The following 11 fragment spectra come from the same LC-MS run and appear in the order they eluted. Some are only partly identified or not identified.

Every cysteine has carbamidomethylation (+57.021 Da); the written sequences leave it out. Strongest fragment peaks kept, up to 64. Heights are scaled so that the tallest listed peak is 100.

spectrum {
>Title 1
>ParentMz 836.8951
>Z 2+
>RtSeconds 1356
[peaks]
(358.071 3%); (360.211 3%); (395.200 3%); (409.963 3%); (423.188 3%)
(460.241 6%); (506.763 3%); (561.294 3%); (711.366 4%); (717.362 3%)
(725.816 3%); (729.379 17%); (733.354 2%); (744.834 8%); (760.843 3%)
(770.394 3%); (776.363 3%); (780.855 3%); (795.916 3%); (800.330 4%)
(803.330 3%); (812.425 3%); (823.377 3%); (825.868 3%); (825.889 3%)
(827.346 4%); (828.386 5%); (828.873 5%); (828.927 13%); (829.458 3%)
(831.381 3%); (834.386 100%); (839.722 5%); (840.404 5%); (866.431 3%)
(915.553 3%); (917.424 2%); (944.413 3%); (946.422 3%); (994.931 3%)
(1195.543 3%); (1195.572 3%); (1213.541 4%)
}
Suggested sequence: LASENEYHPATPSEK
Estimated confidence: 0.90
Assigned peaks:
y7: 729.379
y13^2: 744.834
y4: 460.241
precursor-NH3^2: 828.386
y7-H2O: 711.366
b11: 1213.541
b8: 944.413
y5: 561.294
b11-H2O: 1195.543
y8: 866.431

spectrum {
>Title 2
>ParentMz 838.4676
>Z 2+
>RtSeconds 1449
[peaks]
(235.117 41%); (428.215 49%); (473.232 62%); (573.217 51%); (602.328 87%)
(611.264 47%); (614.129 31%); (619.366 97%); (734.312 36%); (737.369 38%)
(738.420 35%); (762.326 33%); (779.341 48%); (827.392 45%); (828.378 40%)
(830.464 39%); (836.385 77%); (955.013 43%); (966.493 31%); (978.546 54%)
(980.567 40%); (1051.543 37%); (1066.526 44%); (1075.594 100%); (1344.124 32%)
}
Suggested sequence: AVSQSKPPYVPPHLR
Estimated confidence: 0.90
Assigned peaks:
y9: 1075.594
y5: 619.366
b5: 473.232
y8: 978.546

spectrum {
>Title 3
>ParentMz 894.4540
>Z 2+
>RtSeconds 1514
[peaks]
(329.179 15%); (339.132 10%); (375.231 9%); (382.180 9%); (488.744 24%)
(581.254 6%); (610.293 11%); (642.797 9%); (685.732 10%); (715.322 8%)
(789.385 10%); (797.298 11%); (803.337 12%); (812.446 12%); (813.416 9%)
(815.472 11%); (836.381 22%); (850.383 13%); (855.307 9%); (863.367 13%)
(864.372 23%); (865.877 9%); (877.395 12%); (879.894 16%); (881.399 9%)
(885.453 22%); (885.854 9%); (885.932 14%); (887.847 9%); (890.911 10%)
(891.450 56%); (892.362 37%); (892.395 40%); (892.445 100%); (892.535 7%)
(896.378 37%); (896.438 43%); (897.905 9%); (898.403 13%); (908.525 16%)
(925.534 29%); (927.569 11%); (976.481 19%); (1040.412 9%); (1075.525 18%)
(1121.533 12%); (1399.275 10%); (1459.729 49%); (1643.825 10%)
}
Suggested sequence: KAEPSTVVLPSNESSDK
Estimated confidence: 0.90
Assigned peaks:
y14: 1459.729
b9: 925.534
precursor-H2O^2: 885.453
y10: 1075.525
b9-NH3: 908.525
b3: 329.179
precursor-NH3^2: 885.932
y8: 863.367
b8: 812.446

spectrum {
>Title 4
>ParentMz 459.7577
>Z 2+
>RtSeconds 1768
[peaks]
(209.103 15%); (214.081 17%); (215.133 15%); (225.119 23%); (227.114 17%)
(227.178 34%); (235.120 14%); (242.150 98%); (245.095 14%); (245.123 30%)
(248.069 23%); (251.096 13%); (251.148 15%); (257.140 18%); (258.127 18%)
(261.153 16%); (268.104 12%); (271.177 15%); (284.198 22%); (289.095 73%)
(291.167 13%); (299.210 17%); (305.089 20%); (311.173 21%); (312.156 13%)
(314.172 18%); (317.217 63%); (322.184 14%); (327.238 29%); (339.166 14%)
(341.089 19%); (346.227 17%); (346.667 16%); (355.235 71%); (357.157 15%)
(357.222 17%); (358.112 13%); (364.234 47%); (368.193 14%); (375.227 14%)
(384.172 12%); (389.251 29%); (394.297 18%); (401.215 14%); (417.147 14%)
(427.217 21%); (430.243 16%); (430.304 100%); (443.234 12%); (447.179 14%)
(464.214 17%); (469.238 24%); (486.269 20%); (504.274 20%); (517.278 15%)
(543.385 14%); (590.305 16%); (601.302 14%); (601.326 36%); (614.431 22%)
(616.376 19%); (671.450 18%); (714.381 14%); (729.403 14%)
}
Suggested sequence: SCGAILLGK
Estimated confidence: 0.99
Assigned peaks:
y4: 430.304
y3: 317.217
b2: 248.069
y6: 614.431
b3: 305.089
y7: 671.450
y3-H2O: 299.210
y5: 543.385
b4-H2O: 358.112

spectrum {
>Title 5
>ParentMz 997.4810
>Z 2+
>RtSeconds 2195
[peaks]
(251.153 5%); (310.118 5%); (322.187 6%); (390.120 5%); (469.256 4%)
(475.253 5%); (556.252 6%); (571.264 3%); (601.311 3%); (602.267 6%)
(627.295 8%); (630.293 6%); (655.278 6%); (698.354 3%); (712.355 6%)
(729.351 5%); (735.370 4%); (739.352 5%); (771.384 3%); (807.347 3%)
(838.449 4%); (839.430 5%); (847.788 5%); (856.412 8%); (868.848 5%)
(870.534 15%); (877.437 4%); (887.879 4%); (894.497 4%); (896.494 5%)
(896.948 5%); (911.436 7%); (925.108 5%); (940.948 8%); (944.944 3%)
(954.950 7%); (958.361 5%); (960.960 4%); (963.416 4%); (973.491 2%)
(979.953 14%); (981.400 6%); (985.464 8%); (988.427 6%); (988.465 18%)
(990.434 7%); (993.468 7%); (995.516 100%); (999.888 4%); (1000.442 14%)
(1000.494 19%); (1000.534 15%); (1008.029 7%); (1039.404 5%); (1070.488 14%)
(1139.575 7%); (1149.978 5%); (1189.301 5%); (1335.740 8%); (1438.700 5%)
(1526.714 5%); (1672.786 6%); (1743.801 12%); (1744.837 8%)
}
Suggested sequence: LHAFNQNVSEQVASYMR
Estimated confidence: 0.90
Assigned peaks:
precursor-H2O^2: 988.465
y9: 1070.488
y15: 1743.801
y16^2: 940.948
y5: 627.295
b3: 322.187
y14: 1672.786
y4: 556.252
b2: 251.153
b13: 1438.700
b4: 469.256

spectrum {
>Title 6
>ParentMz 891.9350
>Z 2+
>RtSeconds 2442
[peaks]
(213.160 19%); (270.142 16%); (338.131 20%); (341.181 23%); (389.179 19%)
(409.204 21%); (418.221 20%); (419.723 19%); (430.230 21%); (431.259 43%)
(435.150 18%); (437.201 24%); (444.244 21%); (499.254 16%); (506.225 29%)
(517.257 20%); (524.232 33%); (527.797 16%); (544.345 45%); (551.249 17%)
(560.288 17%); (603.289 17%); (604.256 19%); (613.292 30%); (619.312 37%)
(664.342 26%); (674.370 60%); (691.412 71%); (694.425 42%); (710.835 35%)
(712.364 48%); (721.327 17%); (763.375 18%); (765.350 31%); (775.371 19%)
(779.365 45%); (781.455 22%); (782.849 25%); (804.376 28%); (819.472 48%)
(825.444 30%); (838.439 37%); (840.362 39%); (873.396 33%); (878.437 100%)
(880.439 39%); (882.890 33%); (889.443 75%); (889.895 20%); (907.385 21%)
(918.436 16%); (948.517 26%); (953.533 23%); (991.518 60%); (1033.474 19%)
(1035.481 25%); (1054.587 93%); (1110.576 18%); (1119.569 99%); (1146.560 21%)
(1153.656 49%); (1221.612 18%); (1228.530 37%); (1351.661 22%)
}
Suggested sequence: [Gln->pyro-Glu]-QPEVSILDYQSQQHK
Estimated confidence: 0.90
Assigned peaks:
b6-H2O: 619.312
b5: 524.232
b5-H2O: 506.225
b4: 437.201
a4: 409.204
y9: 1146.560
b3: 338.131
y8: 1033.474
y7: 918.436

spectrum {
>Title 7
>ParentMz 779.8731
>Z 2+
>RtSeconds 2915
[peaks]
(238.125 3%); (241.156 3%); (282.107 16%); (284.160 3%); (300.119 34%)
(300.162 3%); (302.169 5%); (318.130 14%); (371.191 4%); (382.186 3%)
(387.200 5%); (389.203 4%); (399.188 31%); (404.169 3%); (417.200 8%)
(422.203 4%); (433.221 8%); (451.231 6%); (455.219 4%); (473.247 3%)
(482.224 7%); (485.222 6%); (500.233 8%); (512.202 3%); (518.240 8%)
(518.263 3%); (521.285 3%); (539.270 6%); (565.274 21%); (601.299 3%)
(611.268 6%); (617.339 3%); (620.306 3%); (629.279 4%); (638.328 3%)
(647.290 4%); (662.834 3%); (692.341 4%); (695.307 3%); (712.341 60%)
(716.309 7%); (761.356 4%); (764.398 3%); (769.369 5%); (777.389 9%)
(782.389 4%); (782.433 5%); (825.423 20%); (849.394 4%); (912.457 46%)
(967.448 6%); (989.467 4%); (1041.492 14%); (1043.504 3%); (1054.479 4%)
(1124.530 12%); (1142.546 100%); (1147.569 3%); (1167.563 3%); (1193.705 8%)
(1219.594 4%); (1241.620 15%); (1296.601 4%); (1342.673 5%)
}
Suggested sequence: DTTVTESIFNFER
Estimated confidence: 0.99
Assigned peaks:
y9: 1142.546
y5: 712.341
y7: 912.457
b3-H2O: 300.119
b4-H2O: 399.188
y4: 565.274
y6: 825.423
y10: 1241.620
b3: 318.130
y8: 1041.492
y9-H2O: 1124.530
b4: 417.200
y3-H2O: 433.221
b5: 518.240
b5-H2O: 500.233
b7-H2O: 716.309
y3: 451.231
y11: 1342.673
int TTV: 302.169
a4: 389.203
b6: 647.290
b6-H2O: 629.279
int TTV-H2O: 284.160
y11-H2O^2: 662.834
y5-NH3: 695.307

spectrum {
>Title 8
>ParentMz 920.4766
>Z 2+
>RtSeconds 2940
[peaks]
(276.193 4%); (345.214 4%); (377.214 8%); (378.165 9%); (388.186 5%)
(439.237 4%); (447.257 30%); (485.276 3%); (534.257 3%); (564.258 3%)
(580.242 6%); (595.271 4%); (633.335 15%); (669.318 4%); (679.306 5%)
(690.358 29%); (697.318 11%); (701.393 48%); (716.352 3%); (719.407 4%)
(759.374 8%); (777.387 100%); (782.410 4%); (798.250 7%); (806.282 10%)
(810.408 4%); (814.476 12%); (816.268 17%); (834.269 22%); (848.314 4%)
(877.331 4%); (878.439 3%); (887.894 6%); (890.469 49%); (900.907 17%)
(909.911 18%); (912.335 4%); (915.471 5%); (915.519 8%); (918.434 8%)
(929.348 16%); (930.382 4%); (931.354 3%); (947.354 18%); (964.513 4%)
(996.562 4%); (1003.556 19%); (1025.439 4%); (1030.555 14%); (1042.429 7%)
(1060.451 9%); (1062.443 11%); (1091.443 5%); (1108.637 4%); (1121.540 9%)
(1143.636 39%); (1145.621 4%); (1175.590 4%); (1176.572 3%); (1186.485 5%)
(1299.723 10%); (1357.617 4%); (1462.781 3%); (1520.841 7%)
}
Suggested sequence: TEFYGVLDTLPQVTTR
Estimated confidence: 0.99
Assigned peaks:
y6: 701.393
y10: 1143.636
y9: 1030.555
y7: 814.476
b6: 697.318
y12: 1299.723
b10-H2O: 1121.540
b3: 378.165
y3: 377.214
y8: 915.519
b5-H2O: 580.242
b6-H2O: 679.306
a7: 782.410
b7: 810.408
y13: 1462.781

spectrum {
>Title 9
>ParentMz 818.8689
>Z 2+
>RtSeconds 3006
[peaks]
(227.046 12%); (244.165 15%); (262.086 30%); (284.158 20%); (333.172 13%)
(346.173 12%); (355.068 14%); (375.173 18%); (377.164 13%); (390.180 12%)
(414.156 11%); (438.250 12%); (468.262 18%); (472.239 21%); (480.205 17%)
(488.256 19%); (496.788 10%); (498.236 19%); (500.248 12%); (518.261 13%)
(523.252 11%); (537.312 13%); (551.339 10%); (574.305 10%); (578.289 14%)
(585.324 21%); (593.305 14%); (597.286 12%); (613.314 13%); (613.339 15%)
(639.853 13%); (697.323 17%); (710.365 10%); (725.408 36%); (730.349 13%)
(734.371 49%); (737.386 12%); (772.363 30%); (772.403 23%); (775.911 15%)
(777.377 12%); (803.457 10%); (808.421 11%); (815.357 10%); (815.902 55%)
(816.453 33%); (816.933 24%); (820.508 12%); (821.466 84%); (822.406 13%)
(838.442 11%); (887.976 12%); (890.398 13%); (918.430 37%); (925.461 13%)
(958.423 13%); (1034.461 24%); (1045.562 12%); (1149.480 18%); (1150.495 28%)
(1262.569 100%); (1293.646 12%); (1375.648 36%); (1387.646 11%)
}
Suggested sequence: TCILDDFSFYEAR
Estimated confidence: 0.90
Assigned peaks:
y10: 1262.569
y11: 1375.648
y6: 772.363
b2: 262.086
y8: 1034.461
b4: 488.256
b3: 375.173
y9: 1149.480

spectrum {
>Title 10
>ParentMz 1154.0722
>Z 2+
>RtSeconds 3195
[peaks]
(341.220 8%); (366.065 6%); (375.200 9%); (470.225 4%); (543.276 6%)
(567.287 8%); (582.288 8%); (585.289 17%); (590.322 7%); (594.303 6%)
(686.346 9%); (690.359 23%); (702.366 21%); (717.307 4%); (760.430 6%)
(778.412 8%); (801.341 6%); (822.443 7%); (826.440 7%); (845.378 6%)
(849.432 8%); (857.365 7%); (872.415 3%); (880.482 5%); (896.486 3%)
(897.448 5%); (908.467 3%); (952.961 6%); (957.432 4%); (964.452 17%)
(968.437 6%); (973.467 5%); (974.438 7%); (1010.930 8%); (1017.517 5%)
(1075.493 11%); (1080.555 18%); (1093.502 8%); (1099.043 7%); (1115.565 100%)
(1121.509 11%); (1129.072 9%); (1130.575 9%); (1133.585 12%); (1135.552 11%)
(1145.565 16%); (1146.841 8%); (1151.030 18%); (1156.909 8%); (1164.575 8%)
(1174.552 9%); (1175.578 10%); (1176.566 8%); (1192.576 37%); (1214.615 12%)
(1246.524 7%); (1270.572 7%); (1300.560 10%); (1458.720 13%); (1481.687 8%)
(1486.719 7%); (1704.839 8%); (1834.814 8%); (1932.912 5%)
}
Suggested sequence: DSSITVVFDEVPEEGLNTSLR
Estimated confidence: 0.90
Assigned peaks:
y10: 1115.565
b11: 1192.576
b7: 702.366
b9: 964.452
b6-H2O: 585.289
precursor-NH3^2: 1145.565
y13: 1458.720
y11: 1214.615
b10-H2O: 1075.493
b11-H2O: 1174.552
a11: 1164.575
y15: 1704.839
b10: 1093.502
b8: 849.432
y5: 590.322
y7: 760.430
b18: 1932.912

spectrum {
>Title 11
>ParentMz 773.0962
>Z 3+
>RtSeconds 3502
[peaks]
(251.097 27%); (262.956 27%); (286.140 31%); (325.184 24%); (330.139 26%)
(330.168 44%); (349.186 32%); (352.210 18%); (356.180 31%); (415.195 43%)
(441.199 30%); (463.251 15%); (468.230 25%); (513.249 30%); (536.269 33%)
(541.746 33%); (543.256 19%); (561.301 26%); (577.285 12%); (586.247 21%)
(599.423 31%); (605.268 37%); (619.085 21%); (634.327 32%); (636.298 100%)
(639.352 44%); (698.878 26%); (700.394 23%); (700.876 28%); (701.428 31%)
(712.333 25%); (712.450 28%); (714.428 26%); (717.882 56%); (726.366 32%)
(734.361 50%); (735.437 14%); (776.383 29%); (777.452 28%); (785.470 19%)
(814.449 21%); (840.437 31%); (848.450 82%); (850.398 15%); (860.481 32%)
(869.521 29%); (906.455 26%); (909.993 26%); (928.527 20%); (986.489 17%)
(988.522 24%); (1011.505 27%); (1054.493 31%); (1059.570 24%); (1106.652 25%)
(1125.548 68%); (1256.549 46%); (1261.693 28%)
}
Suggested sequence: VGSAAASLVLLPLNYLVSNSGGSK
Estimated confidence: 0.60
Assigned peaks:
y7: 636.298
y9: 848.450
y11: 1125.548
b8-H2O: 639.352
b10: 869.521
y10: 1011.505

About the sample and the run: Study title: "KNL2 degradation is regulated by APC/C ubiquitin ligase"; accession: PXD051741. Species: Arabidopsis thaliana. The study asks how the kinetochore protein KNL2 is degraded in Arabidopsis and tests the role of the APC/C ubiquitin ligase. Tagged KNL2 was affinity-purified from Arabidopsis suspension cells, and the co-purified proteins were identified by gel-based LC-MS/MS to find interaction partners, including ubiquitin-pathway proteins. Conditions of this sample: extract: IgG bead affinity purification, in-gel tryptic digest. Enzyme used for proteolysis: trypsin. Recorded on maXis.